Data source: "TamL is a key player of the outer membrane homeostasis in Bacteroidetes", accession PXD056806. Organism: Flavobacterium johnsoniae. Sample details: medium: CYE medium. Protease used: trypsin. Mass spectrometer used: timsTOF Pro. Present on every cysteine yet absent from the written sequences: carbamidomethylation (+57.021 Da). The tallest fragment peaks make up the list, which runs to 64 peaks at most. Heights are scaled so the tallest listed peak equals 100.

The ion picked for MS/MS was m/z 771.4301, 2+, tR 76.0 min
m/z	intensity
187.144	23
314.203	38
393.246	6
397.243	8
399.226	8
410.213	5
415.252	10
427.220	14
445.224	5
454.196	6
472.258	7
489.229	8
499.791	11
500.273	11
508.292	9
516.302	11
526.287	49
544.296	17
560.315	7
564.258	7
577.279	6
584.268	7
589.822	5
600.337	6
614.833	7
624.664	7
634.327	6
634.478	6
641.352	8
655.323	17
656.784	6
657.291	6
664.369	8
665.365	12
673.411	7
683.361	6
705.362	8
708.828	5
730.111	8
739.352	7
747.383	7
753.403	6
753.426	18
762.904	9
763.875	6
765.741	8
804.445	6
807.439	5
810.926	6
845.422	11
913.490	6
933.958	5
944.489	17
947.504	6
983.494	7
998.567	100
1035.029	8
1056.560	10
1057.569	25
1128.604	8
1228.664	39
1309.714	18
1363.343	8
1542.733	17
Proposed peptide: TLVTEPEVINWIK, 0.99
Elemental formula: C72H116N16O21; Monoisotopic mass: 1540.8501 Da; Mass error: -2.9 ppm; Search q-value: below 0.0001; Species: Flavobacterium johnsoniae; Precursor neutral mass: 1540.846 Da
Peak annotations: 187.144 a2, 314.203 b3, 397.243 b4-H2O, 415.252 b4, 427.220 int VTEP, 499.791 y8++, 516.302 a5, 526.287 b5-H2O, 544.296 b5, 560.315 y4, 614.833 y10++, 641.352 b6, 664.369 y11++, 673.411 y5, 762.904 p-NH3++, 998.567 y8, 1228.664 y10, 1309.714 y11-H2O